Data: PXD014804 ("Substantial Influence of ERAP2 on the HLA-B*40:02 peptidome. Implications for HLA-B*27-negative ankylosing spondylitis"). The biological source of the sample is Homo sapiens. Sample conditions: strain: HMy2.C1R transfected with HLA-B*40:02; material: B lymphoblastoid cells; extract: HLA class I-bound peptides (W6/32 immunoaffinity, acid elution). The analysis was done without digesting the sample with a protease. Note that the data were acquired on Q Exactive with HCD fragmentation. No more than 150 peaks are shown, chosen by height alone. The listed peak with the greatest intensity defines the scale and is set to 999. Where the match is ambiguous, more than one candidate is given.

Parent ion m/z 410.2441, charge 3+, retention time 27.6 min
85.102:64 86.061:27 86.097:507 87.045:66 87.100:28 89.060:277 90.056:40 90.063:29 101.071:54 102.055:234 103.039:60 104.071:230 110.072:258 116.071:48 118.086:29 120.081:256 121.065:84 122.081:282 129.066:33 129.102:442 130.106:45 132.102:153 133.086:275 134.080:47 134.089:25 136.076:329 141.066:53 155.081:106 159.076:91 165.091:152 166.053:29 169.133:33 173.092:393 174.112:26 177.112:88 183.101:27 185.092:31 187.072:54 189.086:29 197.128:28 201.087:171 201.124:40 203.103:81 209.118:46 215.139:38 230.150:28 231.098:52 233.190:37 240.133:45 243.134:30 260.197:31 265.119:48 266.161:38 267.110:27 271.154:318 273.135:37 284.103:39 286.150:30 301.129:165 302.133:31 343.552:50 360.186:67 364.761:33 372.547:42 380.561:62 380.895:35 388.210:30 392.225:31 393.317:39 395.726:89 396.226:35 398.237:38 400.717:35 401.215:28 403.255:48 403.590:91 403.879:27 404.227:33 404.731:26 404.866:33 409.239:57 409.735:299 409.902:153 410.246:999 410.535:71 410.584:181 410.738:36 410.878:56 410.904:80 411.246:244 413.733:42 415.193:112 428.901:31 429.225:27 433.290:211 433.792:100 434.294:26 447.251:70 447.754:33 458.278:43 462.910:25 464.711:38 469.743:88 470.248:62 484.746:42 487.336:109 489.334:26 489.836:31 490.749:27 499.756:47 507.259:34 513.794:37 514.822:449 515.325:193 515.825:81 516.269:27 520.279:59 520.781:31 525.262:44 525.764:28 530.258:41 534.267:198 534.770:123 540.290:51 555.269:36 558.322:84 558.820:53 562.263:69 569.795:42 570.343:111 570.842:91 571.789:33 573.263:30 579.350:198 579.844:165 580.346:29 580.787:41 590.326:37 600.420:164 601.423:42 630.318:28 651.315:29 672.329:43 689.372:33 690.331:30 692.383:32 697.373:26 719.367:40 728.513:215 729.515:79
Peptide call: AEYHKLARKL (99%)
Mods: none
Molecular formula: C56H93N17O14
Theoretical neutral mass: 1227.7088 Da
Mass error: +1.4 ppm
Bonds covered: 8 of 9
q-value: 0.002
Neutral mass: 1227.710 Da
Stretches of unproven order: A7-R8
Peak annotations:
* 86.097 = imm. L/I
* 87.100 = imm. L/I iso1
* 102.055 = imm. E
* 110.072 = imm. H
* 132.102 = y1+
* 136.076 = imm. Y
* 173.092 = a2+
* 201.087 = b2+
* 260.197 = y2+
* 343.552 = y8+++
* 364.761 = y6++
* 410.246 = prec+++
* 429.225 = internal YHK
* 433.290 = y7++
* 433.792 = y7++ iso1
* 434.294 = y7++ iso2
* 487.336 = y4+
* 514.822 = y8++
* 515.325 = y8++ iso1
* 515.825 = y8++ iso2
* 570.343 = y9-H2O++
* 570.842 = y9-H2O++ iso1
* 579.350 = y9++
* 600.420 = y5+
* 601.423 = y5+ iso1
* 728.513 = y6+
* 729.515 = y6+ iso1
Probably mixed in: REEFQEHRV [z=3] - y1+ 118.086, b2+ 286.150, y3+ 411.246, b3+ 415.193, y4+ 540.290, b4+ 562.263